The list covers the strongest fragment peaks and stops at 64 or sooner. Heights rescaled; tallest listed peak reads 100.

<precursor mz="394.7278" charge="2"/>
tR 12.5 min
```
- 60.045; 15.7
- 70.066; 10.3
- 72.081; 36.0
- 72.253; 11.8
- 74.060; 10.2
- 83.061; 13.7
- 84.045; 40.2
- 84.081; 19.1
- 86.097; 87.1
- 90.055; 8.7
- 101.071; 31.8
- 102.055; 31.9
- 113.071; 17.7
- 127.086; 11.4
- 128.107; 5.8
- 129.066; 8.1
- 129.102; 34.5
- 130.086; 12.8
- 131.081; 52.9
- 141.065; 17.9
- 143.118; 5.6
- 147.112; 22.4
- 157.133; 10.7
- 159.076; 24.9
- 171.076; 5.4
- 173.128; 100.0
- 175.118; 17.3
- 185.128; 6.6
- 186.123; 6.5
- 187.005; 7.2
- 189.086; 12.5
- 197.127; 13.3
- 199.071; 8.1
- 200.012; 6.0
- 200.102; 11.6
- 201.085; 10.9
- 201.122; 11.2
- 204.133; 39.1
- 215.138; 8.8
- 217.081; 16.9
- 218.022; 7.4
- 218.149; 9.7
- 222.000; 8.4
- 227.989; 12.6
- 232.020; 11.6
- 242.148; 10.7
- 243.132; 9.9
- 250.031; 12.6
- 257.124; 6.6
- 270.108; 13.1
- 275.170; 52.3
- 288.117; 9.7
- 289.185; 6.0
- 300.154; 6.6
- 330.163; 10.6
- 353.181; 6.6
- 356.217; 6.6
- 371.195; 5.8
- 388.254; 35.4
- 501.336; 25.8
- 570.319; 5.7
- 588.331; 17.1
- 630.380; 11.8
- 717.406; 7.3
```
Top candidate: ASEILAGK 0.99
Modifications: none | Calculated monoisotopic mass: 787.4440 Da | Source protein: Putative transcription regulator with HTH domain (NITMOv2_4357, A0A0K2GIE3) | Species: Nitrospira moscoviensis | Measured neutral mass: 787.441 Da
Fragment matches:
immonium L/I 86.097
a2 131.081
y3 275.170
immonium E-H2O 84.045
y2 204.133
y4 388.254
y1-H2O 129.102
immonium E 102.055
y5 501.336
b2 159.076
y1 147.112
immonium K-NH3 84.081
b2-H2O 141.065
immonium S 60.045
b3-H2O 270.108
y1-NH3 130.086
y6 630.380
LAG internal 242.148
SEI internal 330.163
b3 288.117
y7 717.406
EIL internal 356.217
y2-H2O 186.123

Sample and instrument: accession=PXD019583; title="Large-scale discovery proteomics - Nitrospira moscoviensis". The sample originates from Nitrospira moscoviensis. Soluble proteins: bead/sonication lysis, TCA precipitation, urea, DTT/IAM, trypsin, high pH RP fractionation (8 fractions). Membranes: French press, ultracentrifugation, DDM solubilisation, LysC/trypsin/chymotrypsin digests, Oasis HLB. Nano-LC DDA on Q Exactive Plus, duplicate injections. Sample details: run type: fraction series; strain: M-1; genome: NZ_CP011801.1; material: cells; medium: NOB mineral salts medium with nitrite; setting: membrane bioreactor, steady state; extract: soluble protein fraction, high pH reversed-phase fractionated; fraction: high pH fraction 1. Protein digestion was performed with trypsin.